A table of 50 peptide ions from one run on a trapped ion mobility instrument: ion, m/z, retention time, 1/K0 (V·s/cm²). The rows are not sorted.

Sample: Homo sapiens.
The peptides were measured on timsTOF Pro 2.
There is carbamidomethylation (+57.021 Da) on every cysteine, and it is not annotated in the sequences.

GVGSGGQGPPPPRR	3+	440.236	29.2	0.697
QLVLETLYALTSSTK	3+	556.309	95.8	0.872
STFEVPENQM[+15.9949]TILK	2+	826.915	63.8	1.083
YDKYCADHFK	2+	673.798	41.2	0.979
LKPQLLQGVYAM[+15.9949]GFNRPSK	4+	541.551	61.2	0.881
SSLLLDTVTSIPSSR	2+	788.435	79.2	1.063
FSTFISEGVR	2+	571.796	61.2	0.904
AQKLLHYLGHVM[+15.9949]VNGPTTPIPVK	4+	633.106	63.6	0.959
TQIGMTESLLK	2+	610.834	62.8	0.950
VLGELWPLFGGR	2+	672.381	96.5	0.969
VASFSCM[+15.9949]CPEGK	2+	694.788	36.4	0.994
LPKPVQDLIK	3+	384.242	58.7	0.759
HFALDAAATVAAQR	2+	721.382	57.4	1.049
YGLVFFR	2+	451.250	75.5	0.818
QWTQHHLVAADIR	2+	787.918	42.3	1.078
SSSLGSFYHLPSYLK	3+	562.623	74.2	0.845
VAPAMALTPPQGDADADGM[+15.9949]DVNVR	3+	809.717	66.4	1.084
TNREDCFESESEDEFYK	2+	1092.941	53.7	1.204
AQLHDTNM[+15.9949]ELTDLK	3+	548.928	44.7	0.833
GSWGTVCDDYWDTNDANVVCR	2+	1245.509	75.9	1.290
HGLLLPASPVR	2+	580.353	56.1	0.938
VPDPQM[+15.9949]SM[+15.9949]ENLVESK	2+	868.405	47.7	1.132
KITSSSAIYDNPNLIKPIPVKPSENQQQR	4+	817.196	59.2	1.080
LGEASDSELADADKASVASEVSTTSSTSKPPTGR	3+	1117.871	57.5	1.281
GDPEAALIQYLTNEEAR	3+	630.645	93.4	0.885
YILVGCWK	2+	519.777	67.0	0.865
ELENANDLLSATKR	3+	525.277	56.3	0.853
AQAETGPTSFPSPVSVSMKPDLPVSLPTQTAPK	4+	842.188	87.1	1.076
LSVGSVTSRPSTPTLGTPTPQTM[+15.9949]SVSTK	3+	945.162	60.6	1.039
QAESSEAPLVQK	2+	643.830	35.9	0.956
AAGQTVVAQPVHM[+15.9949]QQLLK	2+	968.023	50.2	1.251
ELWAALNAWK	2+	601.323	83.9	0.918
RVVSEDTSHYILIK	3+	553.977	51.3	0.909
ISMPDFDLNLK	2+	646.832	84.1	0.945
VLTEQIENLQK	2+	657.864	57.0	0.998
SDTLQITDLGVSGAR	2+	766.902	68.7	1.042
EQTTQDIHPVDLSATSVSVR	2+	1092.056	61.3	1.228
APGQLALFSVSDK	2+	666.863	71.4	1.004
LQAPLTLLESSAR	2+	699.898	78.8	1.044
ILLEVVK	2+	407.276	60.6	0.793
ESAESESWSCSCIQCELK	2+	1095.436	63.1	1.195
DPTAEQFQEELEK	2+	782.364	62.8	1.068
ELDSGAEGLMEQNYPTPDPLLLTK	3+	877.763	92.0	1.012
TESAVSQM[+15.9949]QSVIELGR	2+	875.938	58.0	1.105
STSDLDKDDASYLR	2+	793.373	44.9	1.065
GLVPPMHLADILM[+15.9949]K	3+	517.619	82.6	0.808
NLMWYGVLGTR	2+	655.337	82.0	0.971
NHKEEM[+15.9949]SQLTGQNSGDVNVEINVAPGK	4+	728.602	53.2	0.994
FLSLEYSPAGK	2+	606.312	65.1	0.937
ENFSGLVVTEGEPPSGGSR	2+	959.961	64.4	1.147